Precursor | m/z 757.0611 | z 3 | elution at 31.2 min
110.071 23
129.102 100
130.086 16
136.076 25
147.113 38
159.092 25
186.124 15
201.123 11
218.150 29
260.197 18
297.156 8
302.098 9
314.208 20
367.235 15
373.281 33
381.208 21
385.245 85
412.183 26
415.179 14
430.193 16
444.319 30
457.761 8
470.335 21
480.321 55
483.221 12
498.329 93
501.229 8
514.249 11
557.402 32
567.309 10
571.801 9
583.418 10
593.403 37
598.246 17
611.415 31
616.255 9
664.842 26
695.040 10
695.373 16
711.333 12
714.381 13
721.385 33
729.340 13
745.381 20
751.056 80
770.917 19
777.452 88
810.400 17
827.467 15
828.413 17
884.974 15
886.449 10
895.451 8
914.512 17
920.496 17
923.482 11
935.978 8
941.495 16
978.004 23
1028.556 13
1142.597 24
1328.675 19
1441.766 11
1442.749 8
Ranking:
#1 EGKDADLVLWNNHPLSVYAK [confident]
PTMs: none | Chemical formula: C103H157N27O31 | Theoretical neutral mass: 2268.1539 Da | Matched intensity: 64% | Source protein: Amidohydrolase (Celly_0272, F0RH69) | Taxon: Cellulophaga lytica | Neutral mass: 2268.161 Da | Order taken from the database: E1-G2, P14-L15
Fragment matches:
129.102  y1-H2O
777.452  y7
751.056  precursor-H2O^3
147.113  y1
721.385  y12^2
218.150  y2
412.183  b4-H2O
664.842  y11^2
136.076  Y immonium
159.092  W immonium
1142.597  y10
978.004  y17^2
110.071  H immonium
381.208  y3
770.917  y13^2
1328.675  y11
598.246  b6-H2O
810.400  b8-H2O
828.413  b8
914.512  y8
920.496  y16^2
695.373  y18^3 M+1
130.086  y1-NH3
430.193  b4
941.495  b9
884.974  y15^2
186.124  int. GK
827.467  y14^2
729.340  b7
1028.556  y9
711.333  b7-H2O
483.221  b5-H2O
923.482  b9-H2O
201.123  y2-NH3
1441.766  y12
695.040  y18^3
567.309  y5
886.449  b16-H2O^2
302.098  int. DAD
571.801  y10^2
616.255  b6
297.156  b3-H2O
501.229  b5
935.978  b17-H2O^2
457.761  y8^2
895.451  b16^2

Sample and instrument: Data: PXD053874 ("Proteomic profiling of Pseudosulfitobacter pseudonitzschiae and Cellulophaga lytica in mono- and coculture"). The study's record names Cellulophaga lytica and Pseudosulfitobacter pseudonitzschiae. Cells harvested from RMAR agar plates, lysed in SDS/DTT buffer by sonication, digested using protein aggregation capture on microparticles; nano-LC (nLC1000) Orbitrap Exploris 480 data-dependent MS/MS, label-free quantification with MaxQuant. Conditions of this sample: material: cells from agar colonies; medium: RMAR agar (1.2% agar). Digested with trypsin. Instrument used: Orbitrap Exploris 480. Fragmentation used: HCD.